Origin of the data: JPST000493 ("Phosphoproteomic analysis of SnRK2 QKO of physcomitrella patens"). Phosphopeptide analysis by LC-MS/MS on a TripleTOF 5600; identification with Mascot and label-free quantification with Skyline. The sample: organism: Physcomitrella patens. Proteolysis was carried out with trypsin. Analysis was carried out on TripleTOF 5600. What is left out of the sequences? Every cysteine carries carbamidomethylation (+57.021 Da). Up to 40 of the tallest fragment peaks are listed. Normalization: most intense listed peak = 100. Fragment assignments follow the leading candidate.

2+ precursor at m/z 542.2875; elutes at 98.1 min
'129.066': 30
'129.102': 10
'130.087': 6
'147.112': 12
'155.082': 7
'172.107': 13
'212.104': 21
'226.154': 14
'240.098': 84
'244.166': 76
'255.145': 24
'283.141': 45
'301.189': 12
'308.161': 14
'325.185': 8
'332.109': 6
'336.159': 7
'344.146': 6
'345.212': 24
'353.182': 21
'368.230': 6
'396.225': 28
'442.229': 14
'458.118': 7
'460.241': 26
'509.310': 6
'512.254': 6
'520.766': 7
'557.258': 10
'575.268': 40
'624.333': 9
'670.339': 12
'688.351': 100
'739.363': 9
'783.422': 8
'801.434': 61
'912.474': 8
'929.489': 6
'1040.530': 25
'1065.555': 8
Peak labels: 688.35 (y(6)) | 575.27 (y(5)) | 396.23 (b(5)) | 147.11 (y(1)) | 670.34 (y(6)-H2O) | 129.10 (y(1)-H2O) | 557.26 (y(5)-H2O) | 325.19 (int(VAGP)) | 130.09 (y(1)-NH3) | 332.11 (int(EDS)) | 368.23 (a(5)) | 509.31 (b(6))
Match: AVAGPLPEDSK
Chance of being right: 0.90
Chemical formula: C47H78N12O17; Calculated mass: 1082.5608 Da; Backbone bonds with an ion: 3 of 10; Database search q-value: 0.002; Residues the ladder does not order: A1-P5, P7-S10